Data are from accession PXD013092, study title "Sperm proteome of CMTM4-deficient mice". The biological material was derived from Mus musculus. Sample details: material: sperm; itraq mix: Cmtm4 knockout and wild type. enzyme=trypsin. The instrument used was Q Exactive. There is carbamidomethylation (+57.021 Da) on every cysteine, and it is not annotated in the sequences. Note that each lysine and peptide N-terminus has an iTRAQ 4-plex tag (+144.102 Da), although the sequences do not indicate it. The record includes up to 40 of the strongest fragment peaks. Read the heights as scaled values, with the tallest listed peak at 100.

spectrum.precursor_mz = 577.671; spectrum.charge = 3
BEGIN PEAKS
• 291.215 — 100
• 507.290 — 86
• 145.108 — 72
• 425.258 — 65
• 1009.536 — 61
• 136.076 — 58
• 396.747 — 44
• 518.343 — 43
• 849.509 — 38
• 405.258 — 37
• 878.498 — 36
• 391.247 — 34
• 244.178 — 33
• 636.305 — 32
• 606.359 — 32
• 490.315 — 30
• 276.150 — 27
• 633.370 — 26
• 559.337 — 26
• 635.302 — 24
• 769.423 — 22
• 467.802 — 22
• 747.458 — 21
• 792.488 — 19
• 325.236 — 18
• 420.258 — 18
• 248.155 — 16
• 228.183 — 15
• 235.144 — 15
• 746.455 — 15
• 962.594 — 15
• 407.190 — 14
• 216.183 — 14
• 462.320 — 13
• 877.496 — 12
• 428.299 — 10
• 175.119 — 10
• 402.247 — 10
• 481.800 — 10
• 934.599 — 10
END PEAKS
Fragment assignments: y_1+ +K at 291.215, y_2+ +E at 420.258, y_3+ +S at 507.290, y_4+ +V at 606.359, y_5+ +Y at 769.423, b_4+ at 792.488, b_4++ at 396.747, b_5+ +G at 849.509, b_5++ at 425.258, b_6+ +I at 962.594, b_6++ at 481.800, y_2-H2O+ at 402.247, a_6+ at 934.599, imm. Y at 136.076, intact tag at 145.108
Rank 1: KFLDGIYVSEK, probability 0.99
Calculated mass: 1729.9980 Da
Share of listed intensity explained: 50%
Cleavages seen: 7 of 10
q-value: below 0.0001
Precursor neutral mass: 1729.991 Da